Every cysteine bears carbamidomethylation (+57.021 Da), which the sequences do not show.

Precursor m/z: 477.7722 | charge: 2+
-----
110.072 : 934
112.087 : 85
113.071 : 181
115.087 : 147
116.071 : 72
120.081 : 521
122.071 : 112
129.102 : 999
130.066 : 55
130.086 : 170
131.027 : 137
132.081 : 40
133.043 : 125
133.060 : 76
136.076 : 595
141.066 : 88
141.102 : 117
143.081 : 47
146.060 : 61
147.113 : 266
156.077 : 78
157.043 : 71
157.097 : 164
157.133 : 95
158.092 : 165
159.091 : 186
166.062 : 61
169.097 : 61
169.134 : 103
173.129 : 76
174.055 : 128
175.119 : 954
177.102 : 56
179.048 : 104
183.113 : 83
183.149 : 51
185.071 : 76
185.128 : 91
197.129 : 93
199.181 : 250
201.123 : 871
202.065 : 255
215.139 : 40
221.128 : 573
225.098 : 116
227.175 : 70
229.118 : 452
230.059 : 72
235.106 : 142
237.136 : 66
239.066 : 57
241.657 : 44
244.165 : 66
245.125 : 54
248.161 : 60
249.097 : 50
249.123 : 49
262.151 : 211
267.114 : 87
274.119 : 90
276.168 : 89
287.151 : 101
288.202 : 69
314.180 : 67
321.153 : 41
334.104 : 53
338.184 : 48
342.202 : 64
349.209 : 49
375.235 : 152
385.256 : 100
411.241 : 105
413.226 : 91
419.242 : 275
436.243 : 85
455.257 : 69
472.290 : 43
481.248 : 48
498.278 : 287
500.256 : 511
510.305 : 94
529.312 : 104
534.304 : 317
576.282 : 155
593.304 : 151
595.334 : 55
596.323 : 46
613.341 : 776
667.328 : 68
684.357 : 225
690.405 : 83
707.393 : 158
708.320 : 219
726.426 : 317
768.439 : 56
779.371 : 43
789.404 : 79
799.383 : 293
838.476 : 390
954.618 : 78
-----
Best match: DLILSHTR, high
Elemental formula: C41H71N13O13 | Calculated mass: 953.5294 Da | Mass error: +0.4 ppm | Intensity explained: 31% | Bonds covered: 6 of 7 | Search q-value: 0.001 | Residues whose order the peaks leave open: D1-L2
Peak identities: 110.072 -> Imm-H; 112.087 -> Imm-R-NH3; 158.092 -> y1-NH3; 175.119 -> y1; 201.123 -> a2; 229.118 -> b2; 276.168 -> y2; 338.184 -> int. LSH; 342.202 -> b3; 413.226 -> y3; 500.256 -> y4; 595.334 -> y5-H2O; 613.341 -> y5; 726.426 -> y6

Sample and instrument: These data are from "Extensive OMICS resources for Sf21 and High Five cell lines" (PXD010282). Species in the dataset: Spodoptera frugiperda and Trichoplusia ni. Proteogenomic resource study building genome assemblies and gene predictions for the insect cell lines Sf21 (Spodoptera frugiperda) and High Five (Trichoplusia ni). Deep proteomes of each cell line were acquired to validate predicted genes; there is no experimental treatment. Recorded for this sample: strain: Sf21; material: cells; extract: tryptic peptides, high pH reversed-phase prefractionated; method: MaxQuant Andromeda peak list, HCD FTMS. Cleaved with trypsin. Where isotope peaks gave a fragment's charge, it was converted to its singly charged m/z.